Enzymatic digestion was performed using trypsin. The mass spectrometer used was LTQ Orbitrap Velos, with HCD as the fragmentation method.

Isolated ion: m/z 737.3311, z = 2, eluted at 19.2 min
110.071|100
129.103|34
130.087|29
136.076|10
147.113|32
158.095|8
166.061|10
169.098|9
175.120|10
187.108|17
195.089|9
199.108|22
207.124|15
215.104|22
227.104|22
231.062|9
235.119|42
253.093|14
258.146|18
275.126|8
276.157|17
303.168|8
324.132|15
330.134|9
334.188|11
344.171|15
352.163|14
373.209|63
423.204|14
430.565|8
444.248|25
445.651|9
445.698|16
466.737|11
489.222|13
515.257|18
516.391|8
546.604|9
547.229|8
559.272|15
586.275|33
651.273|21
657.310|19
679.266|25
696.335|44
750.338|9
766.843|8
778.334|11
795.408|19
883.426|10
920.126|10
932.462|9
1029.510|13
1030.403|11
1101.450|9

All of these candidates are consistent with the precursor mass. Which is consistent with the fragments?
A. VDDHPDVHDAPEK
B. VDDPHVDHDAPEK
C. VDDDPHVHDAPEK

Choice C, VDDDPHVHDAPEK.

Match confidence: 0.99
Annotated peaks: immonium H (110.071), y3 (373.209), y6 (696.335), internal PH (235.119), y1-H2O (129.103), internal PHVHD (586.275), y1 (147.113), y1-NH3 (130.087), b6 (679.266), y4 (444.248), internal PE-CO (199.108), b2 (215.104), internal PE (227.104), a6 (651.273), internal PHVHDA (657.310), y7 (795.408), y9++ (515.257), y2-H2O (258.146), y2 (276.157), a2 (187.108), internal PH-CO (207.124), y5 (559.272), internal HDA (324.132), internal VHD (352.163), internal HD (253.093), internal HVHD (489.222), y9 (1029.510), b9 (1030.403), internal PHV (334.188), y8++ (466.737), b7 (778.334), y8 (932.462), internal DD (231.062), b10 (1101.450), internal AP (169.098), b3 (330.134)